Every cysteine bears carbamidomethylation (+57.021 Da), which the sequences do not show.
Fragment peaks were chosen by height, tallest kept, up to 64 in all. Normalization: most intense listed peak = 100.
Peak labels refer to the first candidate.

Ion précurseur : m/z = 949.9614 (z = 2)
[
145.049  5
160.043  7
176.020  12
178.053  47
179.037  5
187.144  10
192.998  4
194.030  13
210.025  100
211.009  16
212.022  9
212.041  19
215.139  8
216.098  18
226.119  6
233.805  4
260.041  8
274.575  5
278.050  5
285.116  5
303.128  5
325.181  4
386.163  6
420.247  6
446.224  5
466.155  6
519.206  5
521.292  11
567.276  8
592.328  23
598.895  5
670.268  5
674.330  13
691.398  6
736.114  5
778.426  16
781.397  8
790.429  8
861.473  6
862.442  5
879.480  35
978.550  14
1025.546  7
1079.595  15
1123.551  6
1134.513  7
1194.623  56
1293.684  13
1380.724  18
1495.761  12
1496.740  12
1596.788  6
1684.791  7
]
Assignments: {"216.098": "b2+", "285.116": "b3-H2O+", "303.128": "b3+", "386.163": "b4-H2O+", "420.247": "y4+", "519.206": "b5+", "521.292": "y5+", "592.328": "y6+", "691.398": "y7+", "778.426": "y8+", "861.473": "y9-H2O+", "862.442": "y9-NH3+", "879.480": "y9+", "978.550": "y10+", "1079.595": "y11+", "1194.623": "y12+", "1293.684": "y13+", "1380.724": "y14+", "1495.761": "y15+", "1596.788": "y16+"}
Leading candidate: TNSTDSVDTVTSVATTATK (99%)
Modified residues: none
Molecular formula: C76H131N21O35
Calculated mass: 1897.9116 Da
Share of listed intensity explained: 42%
Backbone bonds with an ion: 14 of 18

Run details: Sample species: Drosophila melanogaster. Recorded for this sample: material: whole adult flies; extract: anti-GFP immunoprecipitate. Digestion enzyme: trypsin. These spectra were measured on Q Exactive.